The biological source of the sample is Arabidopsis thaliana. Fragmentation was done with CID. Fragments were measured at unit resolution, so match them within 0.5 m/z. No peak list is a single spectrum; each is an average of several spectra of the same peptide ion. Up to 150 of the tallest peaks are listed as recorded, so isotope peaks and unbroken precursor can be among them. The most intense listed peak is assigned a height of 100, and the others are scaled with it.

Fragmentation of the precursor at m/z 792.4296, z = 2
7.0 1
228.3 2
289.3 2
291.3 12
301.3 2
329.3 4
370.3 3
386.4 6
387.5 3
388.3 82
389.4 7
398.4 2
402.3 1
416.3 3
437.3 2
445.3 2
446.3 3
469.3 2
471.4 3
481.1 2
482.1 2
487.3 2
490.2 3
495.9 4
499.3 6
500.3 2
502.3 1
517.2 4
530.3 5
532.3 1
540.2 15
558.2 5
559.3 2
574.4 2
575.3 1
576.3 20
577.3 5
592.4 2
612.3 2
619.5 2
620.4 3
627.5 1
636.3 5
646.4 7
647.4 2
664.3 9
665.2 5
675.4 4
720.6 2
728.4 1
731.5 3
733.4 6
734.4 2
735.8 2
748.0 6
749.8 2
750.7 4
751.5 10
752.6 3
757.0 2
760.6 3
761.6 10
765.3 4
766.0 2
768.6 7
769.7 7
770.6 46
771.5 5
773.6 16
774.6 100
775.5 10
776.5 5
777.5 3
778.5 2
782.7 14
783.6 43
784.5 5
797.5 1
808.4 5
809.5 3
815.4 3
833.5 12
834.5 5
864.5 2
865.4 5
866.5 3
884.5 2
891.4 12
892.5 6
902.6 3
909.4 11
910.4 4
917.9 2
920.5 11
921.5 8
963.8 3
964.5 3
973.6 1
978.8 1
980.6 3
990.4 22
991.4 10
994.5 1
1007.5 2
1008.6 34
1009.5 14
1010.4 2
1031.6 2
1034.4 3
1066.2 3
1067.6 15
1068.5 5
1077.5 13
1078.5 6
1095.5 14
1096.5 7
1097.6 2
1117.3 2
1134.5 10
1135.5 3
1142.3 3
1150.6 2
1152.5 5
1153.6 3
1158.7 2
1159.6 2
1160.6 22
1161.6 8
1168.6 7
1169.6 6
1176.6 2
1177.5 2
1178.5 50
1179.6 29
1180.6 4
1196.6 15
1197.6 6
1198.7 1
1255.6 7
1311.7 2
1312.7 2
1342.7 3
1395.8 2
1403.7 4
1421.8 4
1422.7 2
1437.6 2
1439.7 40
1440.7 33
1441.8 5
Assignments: 291.3 y1 +K(itraq4), 388.3 y2 +P, 576.3 y4 +ST, 675.4 y5 +V, 833.5 y7 +GT, 920.5 y8 +S, 1067.6 y9 +F, 1255.6 y11 +ST, 1342.7 y12 +S, 329.3 b2 +(itraq4)-PS, 416.3 b3 +S, 517.2 b4 +T, 664.3 b5 +F, 751.5 b6 +S, 808.4 b7 +G, 909.4 b8 +T, 1008.6 b9 +V, 1095.5 b10 +S, 1196.6 b11 +T, 370.3 y2-H2O, 471.4 y3-H2O, 815.4 y7-H2O, 902.6 y8-H2O, 1150.6 y10-H2O, 499.3 b4-H2O, 646.4 b5-H2O, 733.4 b6-H2O, 891.4 b8-H2O, 990.4 b9-H2O, 1077.5 b10-H2O, 1178.5 b11-H2O, 636.3 a5, 783.6 precursor-H2O^2, 389.4 y2 M+1, 500.3 b4-H2O M+1, 577.3 y4 M+1, 647.4 b5-H2O M+1, 734.4 b6-H2O M+1, 752.6 b6 M+1, 809.5 b7 M+1, 834.5 y7 M+1, 892.5 b8-H2O M+1, 910.4 b8 M+1, 921.5 y8 M+1, 991.4 b9-H2O M+1, 1009.5 b9 M+1, 1068.5 y9 M+1, 1078.5 b10-H2O M+1, 1096.5 b10 M+1, 1179.6 b11-H2O M+1, 1197.6 b11 M+1
Proposed sequence: (itraq4)-PSSTFSGTVSTPK(itraq4)
Chance of being right: 99%
Formula: C64[13C]6H114N16[15N]2O23
Bond coverage: 12 of 12
Protein: Outer envelope pore protein 16-1, chloroplastic (OEP161, Q9ZV24)
Protein positions: 2-14
Order taken from the database: none